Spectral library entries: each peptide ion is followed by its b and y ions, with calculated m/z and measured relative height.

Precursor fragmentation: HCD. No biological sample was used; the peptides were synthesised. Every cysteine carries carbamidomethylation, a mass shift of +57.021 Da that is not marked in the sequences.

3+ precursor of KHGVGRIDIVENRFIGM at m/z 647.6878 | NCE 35
150.058 12 y1
207.080 4 y2
266.161 5 b2
432.246 4 b8^2
737.376 10 y6
760.406 8 y13^2
809.940 9 y14^2
838.451 100 y15^2
866.419 8 y7
906.981 34 y16^2
965.487 8 y8
1078.571 12 y9
1193.598 2 y10

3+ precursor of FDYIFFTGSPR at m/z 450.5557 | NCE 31
175.119 42 y1
263.103 100 b2
272.172 35 y2
359.204 24 y3
416.225 61 y4
426.166 57 b3
517.273 53 y5
664.341 19 y6
811.410 24 y7

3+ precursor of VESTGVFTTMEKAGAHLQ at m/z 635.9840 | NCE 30
147.076 28 y1
229.118 100 b2
260.160 18 y2
263.143 1 y5^2
316.150 11 b3
397.219 12 y3
468.257 3 y4
474.219 7 b5
492.750 2 y9^2
525.278 13 y5
543.274 7 y10^2
573.288 2 b6
593.798 14 y11^2
596.315 18 y6
667.332 51 y12^2
716.866 12 y13^2
724.410 13 y7
745.377 36 y14^2
795.901 18 y15^2
821.404 6 b8
839.417 90 y16^2
853.453 15 y8
903.938 20 y17^2
984.493 15 y9
1085.541 19 y10
1186.589 22 y11
1333.657 19 y12

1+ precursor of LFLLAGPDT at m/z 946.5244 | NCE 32
120.066 1 y1
235.092 3 y2
261.160 100 b2
332.145 58 y3
374.244 89 b3
389.167 36 y4
460.204 16 y5
487.328 7 b4
558.365 3 b5
573.288 9 y6
615.386 2 b6
686.372 2 y7
827.466 1 b8
833.440 1 y8

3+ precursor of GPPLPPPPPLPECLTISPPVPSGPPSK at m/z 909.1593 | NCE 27
147.113 15 y1
234.145 4 y2
252.134 7 b3
365.218 34 b4
384.716 4 y8^2
462.271 16 b5
481.769 48 y10^2
525.285 9 y11^2
559.324 6 b6
669.357 30 y7
833.429 6 y16^2
865.478 24 y9
962.531 100 y10
963.566 54 b10
1049.563 65 y11
1084.077 21 y21^2
1132.603 7 y22^2
1162.647 16 y12
1181.130 16 y23^2
1189.662 6 b12
1263.694 8 y13